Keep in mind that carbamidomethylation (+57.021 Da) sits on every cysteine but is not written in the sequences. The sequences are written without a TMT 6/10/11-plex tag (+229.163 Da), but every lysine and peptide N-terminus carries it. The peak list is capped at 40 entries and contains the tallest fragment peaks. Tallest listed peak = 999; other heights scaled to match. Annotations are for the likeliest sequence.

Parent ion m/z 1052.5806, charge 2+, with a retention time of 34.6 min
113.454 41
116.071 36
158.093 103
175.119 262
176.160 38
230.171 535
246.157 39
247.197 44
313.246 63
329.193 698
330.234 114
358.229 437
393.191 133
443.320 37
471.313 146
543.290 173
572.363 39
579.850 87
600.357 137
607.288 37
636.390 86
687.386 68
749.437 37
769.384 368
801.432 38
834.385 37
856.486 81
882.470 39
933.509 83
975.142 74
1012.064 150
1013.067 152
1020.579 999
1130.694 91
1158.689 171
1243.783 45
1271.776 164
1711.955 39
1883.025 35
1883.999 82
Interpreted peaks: 158.09 y1-NH3 | 175.12 y1 | 230.17 cleaved tag | 246.16 y2 | 329.19 y3-CH4SO | 330.23 a1 | 358.23 b1 | 393.19 y3 | 443.32 a2 | 471.31 b2 | 543.29 y5-CH4SO | 572.36 a3 | 600.36 b3 | 607.29 y5 | 636.39 b7 2+ | 687.39 b4 | 749.44 b9 2+ | 769.38 y7-CH4SO | 801.43 b5 | 856.49 b11 2+ | 882.47 y8-CH4SO | 1020.58 p-CH4SO 2+ | 1130.69 a6 | 1158.69 b6 | 1243.78 a7 | 1271.78 b7 | 1711.96 b11
Ranking:
1. QLESNKIPEVDM[Oxidation]AR 99%
Modified residues: oxidation on M12; Elemental formula: C84[13C]8H156N22[15N]2O29S; Theoretical neutral mass: 2103.1400 Da; Error: +3.2 ppm; Bond coverage: 11 of 13; Protein: Prosaposin (Psap, Q61207); Protein positions: 152-165; Residues whose order the peaks leave open: P8-E9, V10-D11

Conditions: Species: Mus musculus. Recorded for this sample: strain: C57BL/6 background; material: tibialis anterior muscle; health: mixed: healthy and Duchenne muscular dystrophy models; time: 16 weeks of age; multiplexed genotypes: wild type, mdx, mdx52 (3 mice each); fraction: IEF fraction 62. Digestion of the proteins employed trypsin. Setup: Q Exactive, HCD.